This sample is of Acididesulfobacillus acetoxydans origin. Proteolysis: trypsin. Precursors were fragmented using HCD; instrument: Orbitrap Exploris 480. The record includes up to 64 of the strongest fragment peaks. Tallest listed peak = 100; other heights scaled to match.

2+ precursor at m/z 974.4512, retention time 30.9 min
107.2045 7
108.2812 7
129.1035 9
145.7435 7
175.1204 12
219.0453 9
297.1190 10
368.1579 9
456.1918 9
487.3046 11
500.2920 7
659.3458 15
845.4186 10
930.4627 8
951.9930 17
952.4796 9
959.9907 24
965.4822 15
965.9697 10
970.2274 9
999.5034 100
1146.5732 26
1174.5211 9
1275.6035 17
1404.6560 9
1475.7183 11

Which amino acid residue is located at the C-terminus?
R, that is, arginine.

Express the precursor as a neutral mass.
The neutral mass is 1946.888 Da, from (m/z − 1.00728) × 2.

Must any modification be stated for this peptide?
Negative.

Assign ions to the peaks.
y1 (175.1204), y4 (487.3046), y6 (659.3458), y7 (845.4186), y9 (999.5034), y10 (1146.5732), y11 (1275.6035), y12 (1404.6560), y13 (1475.7183), b3-18 (297.1190), b4-18 (368.1579)

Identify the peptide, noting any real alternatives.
{"EANASAEEFPGWGDLAQR": 0.99}

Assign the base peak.
That peak, m/z 999.5034, is y9: the last 9 residues (PGWGDLAQR), charge 1+.

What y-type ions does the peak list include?
y1, y4, y6, y7, y9, y10, y11, y12 and y13.